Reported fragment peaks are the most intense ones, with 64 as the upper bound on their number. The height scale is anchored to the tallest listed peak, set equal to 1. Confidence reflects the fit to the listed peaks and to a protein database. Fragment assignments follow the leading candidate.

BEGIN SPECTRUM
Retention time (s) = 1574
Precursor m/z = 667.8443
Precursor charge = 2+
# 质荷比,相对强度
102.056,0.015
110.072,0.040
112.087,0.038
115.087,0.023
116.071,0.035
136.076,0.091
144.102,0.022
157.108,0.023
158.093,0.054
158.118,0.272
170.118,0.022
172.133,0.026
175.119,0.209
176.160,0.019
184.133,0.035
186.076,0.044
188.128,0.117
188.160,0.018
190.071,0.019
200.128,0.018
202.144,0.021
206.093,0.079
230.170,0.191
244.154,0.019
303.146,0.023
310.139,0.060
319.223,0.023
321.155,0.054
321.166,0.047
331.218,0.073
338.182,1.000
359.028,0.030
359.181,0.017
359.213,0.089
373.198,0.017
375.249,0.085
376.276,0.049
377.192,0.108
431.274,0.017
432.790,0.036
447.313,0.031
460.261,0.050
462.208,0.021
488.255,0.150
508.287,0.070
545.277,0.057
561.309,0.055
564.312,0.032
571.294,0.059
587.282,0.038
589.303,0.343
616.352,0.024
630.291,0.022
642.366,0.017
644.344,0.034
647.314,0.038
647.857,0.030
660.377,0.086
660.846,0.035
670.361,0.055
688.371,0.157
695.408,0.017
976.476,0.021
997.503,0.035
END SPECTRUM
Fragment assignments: 102.06 -> E immonium, 112.09 -> R-NH3 immonium, 136.08 -> Y immonium, 157.11 -> y1-H2O, 158.09 -> y1-NH3, 175.12 -> y1, 230.17 -> whole tag, 310.14 -> int(PPD), 321.16 -> y2-NH3, 331.22 -> a1, 338.18 -> y2, 359.21 -> b1, 460.26 -> a2, 488.26 -> b2, 561.31 -> a3, 571.29 -> b3-H2O, 589.30 -> b3, 630.29 -> y5-NH3, 647.31 -> y5, 660.38 -> a4, 670.36 -> b4-H2O, 688.37 -> b4, 976.48 -> y8, 997.50 -> b7
Putative peptide: [TMT6plex]-EETVPPDYR, almost certain
Molecular formula: C56[13C]4H92N13[15N]O20 | Mass error: +1.8 ppm | Explained intensity: 64% | Backbone bonds with an ion: 6 of 8 | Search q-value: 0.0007 | Source protein: Calpastatin (Cast, P51125) | Organism: Mus musculus

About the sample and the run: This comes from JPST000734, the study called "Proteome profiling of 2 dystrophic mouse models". Organism of origin: Mus musculus. Conditions of this sample: strain: C57BL/6 background; material: tibialis anterior muscle; health: mixed: healthy and Duchenne muscular dystrophy models; time: 80 weeks of age; multiplexed genotypes: wild type, mdx, mdx52 (3 mice each); fraction: IEF fraction 19. Enzymatic digestion was performed using trypsin. Which instrument and fragmentation? Q Exactive and HCD.